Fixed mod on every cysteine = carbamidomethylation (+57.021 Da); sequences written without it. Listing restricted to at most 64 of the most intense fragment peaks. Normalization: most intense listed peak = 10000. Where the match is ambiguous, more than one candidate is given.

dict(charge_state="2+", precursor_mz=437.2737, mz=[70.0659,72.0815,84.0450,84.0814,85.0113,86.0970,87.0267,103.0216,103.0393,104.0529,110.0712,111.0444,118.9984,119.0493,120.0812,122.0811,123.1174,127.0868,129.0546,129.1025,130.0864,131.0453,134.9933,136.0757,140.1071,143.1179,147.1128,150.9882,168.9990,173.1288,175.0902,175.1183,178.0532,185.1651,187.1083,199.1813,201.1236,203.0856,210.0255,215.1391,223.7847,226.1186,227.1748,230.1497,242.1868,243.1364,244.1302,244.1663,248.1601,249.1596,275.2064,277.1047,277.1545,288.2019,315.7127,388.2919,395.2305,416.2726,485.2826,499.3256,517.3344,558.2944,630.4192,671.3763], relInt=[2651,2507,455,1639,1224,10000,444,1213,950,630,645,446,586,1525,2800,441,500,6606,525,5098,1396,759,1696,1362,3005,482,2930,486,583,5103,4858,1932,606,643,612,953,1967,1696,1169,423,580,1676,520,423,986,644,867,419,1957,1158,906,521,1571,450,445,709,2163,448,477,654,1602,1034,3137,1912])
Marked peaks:
ion	m/z
y1 +K	147.11
y2 +K	275.21
y3 +L	388.29
y4 +E	517.33
y5 +L	630.42
y5++	315.71
b1 +(+43.01)-S	131.05
b2 +L	244.13
y1-H2O	129.10
y1-NH3	130.09
y4-H2O	499.33
b2-H2O	226.12
imm(E-H2O)	84.05
imm(K-NH3)	84.08
imm(L/I)	86.10
First choice: (+43.01)-SLLELKK
P(correct): 90%
Elemental formula: C39H72N10O12
Error: -0.3 ppm
Matched intensity: 33%
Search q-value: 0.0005
Species: Saccharomyces cerevisiae
Measured neutral mass: 872.533 Da
Stretches of unproven order: none

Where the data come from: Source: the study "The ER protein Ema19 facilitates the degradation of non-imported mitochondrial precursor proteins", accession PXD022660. Organisms in this study: Chlamydomonas reinhardtii and Saccharomyces cerevisiae. Experimental condition: material: cell lysate; medium: full medium with 2% glucose; extract: GFP-Trap co-immunoprecipitation, on-bead tryptic digest. Protease used: trypsin. The peptides were measured on Q Exactive HF. Multiply charged fragments may be listed at their singly charged m/z, since the data were charge-deconvoluted.